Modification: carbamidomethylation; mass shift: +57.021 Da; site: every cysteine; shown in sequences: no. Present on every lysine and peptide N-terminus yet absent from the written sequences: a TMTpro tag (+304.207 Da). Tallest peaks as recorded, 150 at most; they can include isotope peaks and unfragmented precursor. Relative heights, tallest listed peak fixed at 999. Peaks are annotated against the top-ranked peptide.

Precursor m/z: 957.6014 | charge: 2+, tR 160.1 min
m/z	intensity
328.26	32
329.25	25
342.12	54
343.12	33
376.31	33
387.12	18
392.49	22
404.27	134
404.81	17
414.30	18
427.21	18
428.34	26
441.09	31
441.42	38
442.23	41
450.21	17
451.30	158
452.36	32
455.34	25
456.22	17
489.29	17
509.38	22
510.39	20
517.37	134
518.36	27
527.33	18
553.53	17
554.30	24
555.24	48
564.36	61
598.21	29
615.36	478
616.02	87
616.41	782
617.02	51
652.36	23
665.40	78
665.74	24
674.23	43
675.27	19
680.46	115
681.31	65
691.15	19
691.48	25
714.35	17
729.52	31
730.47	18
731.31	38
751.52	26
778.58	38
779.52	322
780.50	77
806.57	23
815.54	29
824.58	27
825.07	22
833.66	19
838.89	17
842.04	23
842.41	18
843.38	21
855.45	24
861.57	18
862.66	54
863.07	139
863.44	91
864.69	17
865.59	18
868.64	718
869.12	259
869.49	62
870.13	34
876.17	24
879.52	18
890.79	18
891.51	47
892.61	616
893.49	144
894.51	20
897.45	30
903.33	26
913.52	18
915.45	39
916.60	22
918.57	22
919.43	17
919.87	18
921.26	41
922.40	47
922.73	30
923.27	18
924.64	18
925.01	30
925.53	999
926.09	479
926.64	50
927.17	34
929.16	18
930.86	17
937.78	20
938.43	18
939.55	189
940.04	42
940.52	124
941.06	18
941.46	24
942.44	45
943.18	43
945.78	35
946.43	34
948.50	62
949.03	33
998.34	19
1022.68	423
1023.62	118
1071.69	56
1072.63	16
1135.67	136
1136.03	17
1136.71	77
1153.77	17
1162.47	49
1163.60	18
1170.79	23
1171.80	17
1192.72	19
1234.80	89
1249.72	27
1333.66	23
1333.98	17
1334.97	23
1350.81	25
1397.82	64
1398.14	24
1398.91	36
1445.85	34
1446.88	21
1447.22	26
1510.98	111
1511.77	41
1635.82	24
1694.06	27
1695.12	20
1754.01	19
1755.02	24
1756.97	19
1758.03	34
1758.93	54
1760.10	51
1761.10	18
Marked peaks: 451.30 -> y1 +K, 564.36 -> y2 +I, 665.40 -> y3 +T, 778.58 -> y4 +L, 925.53 -> y5 +M(+15.99), 1022.68 -> y6 +P, 1135.67 -> y7 +L, 1234.80 -> y8 +V, 1397.82 -> y9 +Y, 1510.98 -> y10 +I, 404.27 -> b1 +V, 517.37 -> b2 +I, 680.46 -> b3 +Y, 779.52 -> b4 +V, 892.61 -> b5 +L, 1136.71 -> b7 +PM(+15.99), 1249.72 -> b8 +L, 1350.81 -> b9 +T, 1445.85 -> b10-18, 376.31 -> a1, 652.36 -> a3, 751.52 -> a4, 452.36 -> y1 M+1, 518.36 -> b2 M+1, 681.31 -> b3 M+1, 780.50 -> b4 M+1, 893.49 -> b5 M+1, 1023.62 -> y6 M+1, 1446.88 -> b10-18 M+1
Sequences that fit:
1) VIYVLPM(+15.99)LTIK (almost certain, 99%)
Monoisotopic mass: 1913.1921 Da
Intensity explained: 40%
Backbone bonds with an ion: 10 of 10
Organism: Homo sapiens
Precursor neutral mass: 1913.188 Da
Stretches of unproven order: none

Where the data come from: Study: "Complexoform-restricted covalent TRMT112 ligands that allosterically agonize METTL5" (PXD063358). The sample material stems from Homo sapiens. Enzyme: trypsin. The technique used to fragment the peptides was CID. Fragment tolerance: 0.5 m/z.